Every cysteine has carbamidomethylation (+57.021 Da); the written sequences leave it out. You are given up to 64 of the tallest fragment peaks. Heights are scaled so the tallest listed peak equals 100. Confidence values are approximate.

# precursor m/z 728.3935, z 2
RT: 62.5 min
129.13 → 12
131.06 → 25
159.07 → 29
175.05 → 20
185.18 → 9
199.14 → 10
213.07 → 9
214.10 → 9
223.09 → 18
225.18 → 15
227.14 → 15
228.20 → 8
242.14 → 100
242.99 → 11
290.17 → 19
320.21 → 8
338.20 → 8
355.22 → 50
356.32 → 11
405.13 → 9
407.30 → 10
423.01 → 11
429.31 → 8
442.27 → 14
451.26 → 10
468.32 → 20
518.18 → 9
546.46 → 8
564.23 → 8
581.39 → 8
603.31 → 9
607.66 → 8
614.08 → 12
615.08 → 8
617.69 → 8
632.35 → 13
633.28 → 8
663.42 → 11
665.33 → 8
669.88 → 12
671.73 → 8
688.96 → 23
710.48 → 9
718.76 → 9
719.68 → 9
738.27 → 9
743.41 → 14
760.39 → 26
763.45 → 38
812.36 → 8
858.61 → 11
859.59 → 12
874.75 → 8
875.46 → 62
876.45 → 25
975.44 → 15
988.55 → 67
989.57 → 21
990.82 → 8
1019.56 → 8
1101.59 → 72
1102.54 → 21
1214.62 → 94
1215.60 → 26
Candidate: IQLLLDQNIDDR - confident
Modifications: none; Theoretical neutral mass: 1454.7729 Da; Share of listed intensity explained: 60%; Backbone bonds with an ion: 10 of 11; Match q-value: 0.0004; Precursor neutral mass: 1454.772 Da
Fragment matches:
175.05  y1
225.18  b2-NH3
242.14  b2
290.17  y2
338.20  b3-NH3
355.22  b3
356.32  b3 iso1
405.13  y3
429.31  y7-H2O++
451.26  b4-NH3
468.32  b4
518.18  y4
581.39  b5
632.35  y5
760.39  y6
875.46  y7
876.45  y7 iso1
988.55  y8
989.57  y8 iso1
1101.59  y9
1102.54  y9 iso1
1214.62  y10
1215.60  y10 iso1

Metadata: Protease used: trypsin. Data were collected with HCD fragmentation on Orbitrap Fusion. Fragments were measured at unit resolution, so match them within 0.5 m/z.